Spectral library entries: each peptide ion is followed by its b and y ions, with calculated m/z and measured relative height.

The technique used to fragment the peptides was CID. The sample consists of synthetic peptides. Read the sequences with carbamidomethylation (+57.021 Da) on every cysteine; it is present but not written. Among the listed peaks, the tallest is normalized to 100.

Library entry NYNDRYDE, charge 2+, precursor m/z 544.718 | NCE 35
263.087; 12 "y2"
278.114; 35 "b2"
392.156; 3 "b3"
426.151; 7 "y3"
471.191; 16 "b7^2"
487.696; 11 "y7^2"
507.183; 4 "b4"
582.252; 5 "y4"
663.284; 11 "b5"
697.279; 16 "y5"
811.322; 100 "y6"
826.348; 15 "b6"
941.375; 22 "b7"
974.385; 2 "y7"

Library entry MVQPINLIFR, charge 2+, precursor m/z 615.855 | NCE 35
231.116; 10 "b2"
322.187; 10 "y2"
359.175; 34 "b3"
435.271; 7 "y3"
436.771; 2 "y7^2"
500.801; 31 "y8^2"
548.355; 3 "y4"
550.335; 5 "y9^2"
569.312; 2 "b5"
662.398; 10 "y5"
775.482; 2 "y6"
796.439; 2 "b7"
872.535; 100 "y7"
1000.594; 14 "y8"

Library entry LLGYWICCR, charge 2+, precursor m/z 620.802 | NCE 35
227.175; 17 "b2"
284.197; 12 "b3"
335.150; 8 "y2"
397.675; 11 "y5^2"
447.260; 13 "b4"
479.207; 4 "y6^2"
495.180; 54 "y3"
507.718; 23 "y7^2"
564.260; 21 "y8^2"
608.264; 53 "y4"
633.340; 19 "b5"
746.424; 23 "b6"
794.344; 100 "y5"
906.454; 4 "b7"
957.407; 15 "y6"
1014.428; 98 "y7"
1066.485; 5 "b8"
1127.512; 2 "y8"

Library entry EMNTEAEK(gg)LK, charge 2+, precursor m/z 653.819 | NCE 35
260.197; 12 "y2"
261.090; 5 "b2"
375.133; 3 "b3"
416.232; 1 "y6^2"
466.756; 2 "y7^2"
476.181; 4 "b4"
502.335; 39 "y3"
524.224; 34 "b8^2"
580.766; 3 "b9^2"
589.298; 13 "y9^2"
605.224; 15 "b5"
631.377; 42 "y4"
676.261; 3 "b6"
702.414; 100 "y5"
805.303; 4 "b7"
831.457; 56 "y6"
932.505; 32 "y7"
1046.548; 26 "y8"
1047.441; 16 "b8"
1160.525; 14 "b9"
1177.588; 2 "y9"

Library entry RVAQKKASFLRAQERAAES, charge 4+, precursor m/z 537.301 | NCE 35
256.177; 2 "b2"
327.214; 6 "b3"
356.235; 17 "b6^2"
391.753; 7 "b7^2"
429.267; 4 "b11^3"
435.269; 2 "b8^2"
455.272; 14 "b4"
495.632; 1 "b13^3"
509.257; 3 "y9^2"
521.946; 37 "y14^3"
565.346; 5 "b10^2"
565.799; 13 "y10^2"
583.367; 50 "b5"
590.680; 1 "b15^3"
631.010; 2 "y17^3"
638.038; 1 "b17^3"
639.333; 6 "y11^2"
664.032; 3 "y18^3"
681.052; 3 "b18^3"
682.849; 54 "y12^2"
711.462; 2 "b6"
718.368; 100 "y13^2"
782.500; 40 "b7"
846.463; 3 "y15^2"
861.406; 2 "y8"

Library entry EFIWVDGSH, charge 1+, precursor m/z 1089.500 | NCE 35
390.202; 5 "b3"
415.157; 48 "y4"
514.226; 46 "y5"
576.282; 17 "b4"
675.350; 29 "b5"
700.305; 100 "y6"
790.377; 26 "b6"
813.389; 43 "y7"
847.398; 18 "b7"
934.430; 71 "b8"
960.457; 21 "y8"

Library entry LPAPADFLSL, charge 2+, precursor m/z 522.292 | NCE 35
211.144; 4 "b2"
219.134; 51 "y2"
282.181; 9 "b3"
332.218; 13 "y3"
379.234; 3 "b4"
450.271; 34 "b5"
479.286; 19 "y4"
565.298; 13 "b6"
594.313; 34 "y5"
712.366; 19 "b7"
762.403; 7 "y7"
825.451; 100 "b8"
912.483; 73 "b9"
930.493; 2 "y9"

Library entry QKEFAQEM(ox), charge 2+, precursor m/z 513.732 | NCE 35
166.053; 57 "y1"
295.096; 95 "y2"
386.203; 14 "b3"
423.154; 100 "y3"
431.209; 33 "b7^2"
449.702; 10 "y7^2"
494.192; 76 "y4"
533.272; 19 "b4"
604.309; 14 "b5"
641.260; 38 "y5"
732.367; 33 "b6"
770.303; 43 "y6"
861.410; 90 "b7"
898.398; 10 "y7"

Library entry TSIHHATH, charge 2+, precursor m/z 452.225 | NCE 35
156.077; 73 "y1"
189.087; 12 "b2"
257.124; 38 "y2"
288.648; 8 "b5^2"
302.171; 48 "b3"
328.162; 31 "y3"
358.185; 100 "y6^2"
374.690; 38 "b7^2"
401.701; 38 "y7^2"
439.230; 46 "b4"
465.220; 66 "y4"
576.289; 22 "b5"
602.279; 88 "y5"
647.326; 25 "b6"
715.363; 19 "y6"
748.374; 81 "b7"
802.395; 6 "y7"